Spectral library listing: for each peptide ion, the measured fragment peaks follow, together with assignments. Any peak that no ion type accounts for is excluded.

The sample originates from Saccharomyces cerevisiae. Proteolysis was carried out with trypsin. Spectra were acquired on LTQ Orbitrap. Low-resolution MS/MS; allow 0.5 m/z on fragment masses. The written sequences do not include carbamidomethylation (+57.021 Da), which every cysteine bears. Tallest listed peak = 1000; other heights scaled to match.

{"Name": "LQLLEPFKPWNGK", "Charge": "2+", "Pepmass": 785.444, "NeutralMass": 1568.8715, "mz": [242.16, 355.27, 356.39, 579.36, 580.27, 597.48, 601.44, 608.50, 665.07, 712.51, 728.94, 841.59, 955.46, 956.59, 969.48, 973.55, 974.73, 1084.64, 1102.61, 1215.66, 1328.69, 1366.77], "intensity": [50, 108, 27, 38, 38, 78, 270, 34, 262, 112, 45, 37, 89, 113, 31, 1000, 97, 148, 219, 136, 104, 46], "assignment": ["b2", "b3", "b3 isotope", "b5-H2O", "b5-NH3", "b5", "y5", "y10 2+", "y11 2+", "y6-NH3 or b12 2+", "y12 2+", "b7", "y8-H2O", "y8-NH3", "b8", "y8", "y8 isotope", "y9-H2O", "y9", "y10", "y11", "b11"]}
Confidence: confident, 99%

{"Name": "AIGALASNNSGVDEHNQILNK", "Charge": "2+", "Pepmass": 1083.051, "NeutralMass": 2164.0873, "mz": [374.38, 487.33, 729.53, 835.22, 866.44, 870.46, 927.11, 977.48, 991.32, 995.57, 996.61, 1001.22, 1038.48, 1039.57, 1047.65, 1055.56, 1093.60, 1110.54, 1111.70, 1153.48, 1170.55, 1171.60, 1209.68, 1266.64, 1353.79, 1354.71, 1419.60, 1436.58, 1437.50, 1467.75, 1550.73, 1551.72, 1581.80, 1651.74, 1652.85, 1668.76, 1669.79, 1678.64, 1679.80, 1722.77, 1739.80, 1791.87, 1792.74, 1904.95], "intensity": [142, 126, 268, 206, 370, 204, 314, 163, 631, 1000, 285, 117, 250, 135, 145, 175, 115, 621, 173, 183, 337, 148, 122, 483, 422, 157, 110, 336, 136, 208, 126, 109, 293, 175, 116, 502, 225, 243, 137, 113, 287, 442, 274, 284], "assignment": ["y3", "y4", "y6", "y15 2+", "y7", "y16 2+", "y17 2+", "y8-H2O", "y19 2+", "y8", "y8 isotope", "b20-H2O 2+", "b12-NH3", "b12-NH3 isotope", "y20 2+", "b12", "y9-NH3", "y9", "y9 isotope", "b13-NH3", "b13", "b13 isotope", "y10", "y11", "y12", "y12 isotope", "b15-NH3", "b15", "b15 isotope", "y13", "b16", "b16 isotope", "y14", "y15-NH3", "y15-NH3 isotope", "y15", "y15 isotope", "b17", "b17 isotope", "y16-NH3", "y16", "b18", "b18 isotope", "b19"]}
Confidence: confident, 99%

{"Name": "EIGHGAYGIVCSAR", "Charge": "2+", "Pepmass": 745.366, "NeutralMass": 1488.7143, "mz": [493.22, 592.40, 710.43, 736.63, 762.47, 763.56, 925.43, 926.54, 1053.53, 1054.57], "intensity": [21, 27, 21, 1000, 45, 12, 39, 16, 60, 26], "assignment": ["y4", "y5", "b7-H2O", "precursor-H2O 2+", "y7", "y7 isotope", "y8", "y8 isotope", "y10", "y10 isotope"]}
Confidence: confident, 99%